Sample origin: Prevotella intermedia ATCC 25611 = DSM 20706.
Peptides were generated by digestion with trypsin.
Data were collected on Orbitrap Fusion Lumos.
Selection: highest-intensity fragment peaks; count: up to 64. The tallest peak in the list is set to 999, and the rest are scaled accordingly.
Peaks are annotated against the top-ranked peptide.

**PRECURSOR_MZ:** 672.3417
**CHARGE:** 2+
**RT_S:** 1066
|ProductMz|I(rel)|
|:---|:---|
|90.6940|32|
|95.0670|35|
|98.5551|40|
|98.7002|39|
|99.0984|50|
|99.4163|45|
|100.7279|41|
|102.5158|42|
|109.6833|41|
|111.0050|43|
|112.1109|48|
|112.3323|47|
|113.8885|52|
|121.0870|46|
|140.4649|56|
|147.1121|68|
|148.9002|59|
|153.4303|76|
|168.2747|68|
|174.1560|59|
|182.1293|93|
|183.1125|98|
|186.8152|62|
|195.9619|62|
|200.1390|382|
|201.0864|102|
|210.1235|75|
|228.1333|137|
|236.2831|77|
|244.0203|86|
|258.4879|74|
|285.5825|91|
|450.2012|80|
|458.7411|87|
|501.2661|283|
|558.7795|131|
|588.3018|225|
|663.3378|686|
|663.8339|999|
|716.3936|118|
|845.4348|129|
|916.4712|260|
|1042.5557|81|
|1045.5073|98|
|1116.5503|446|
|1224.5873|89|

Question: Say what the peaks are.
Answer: 147.1121 y1, 501.2661 y4, 588.3018 y5, 716.3936 y6, 845.4348 y7, 916.4712 y8, 458.7411 y8^2+, 1045.5073 y9, 1116.5503 y10, 558.7795 y10^2+, 228.1333 b2, 210.1235 b2-H2O, 200.1390 a2, 663.3378 parent-H2O^2+, 663.8339 parent-NH3^2+, 201.0864 internal AE

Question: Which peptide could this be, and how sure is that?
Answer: QVAEAEKSPQEK 99%

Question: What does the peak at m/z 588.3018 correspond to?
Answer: Identity of m/z 588.3018: y5 - the last 5 residues (SPQEK), charge 1+.

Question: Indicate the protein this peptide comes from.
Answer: TPR domain protein (PIOMA14_I_1740, A0A0S3UL52), residues 270 to 281.

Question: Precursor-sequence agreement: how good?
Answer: Against the calculated m/z of 672.3437, the error is -3.0 ppm.

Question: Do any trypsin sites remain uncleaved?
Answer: 1; cleavage was missed after K7.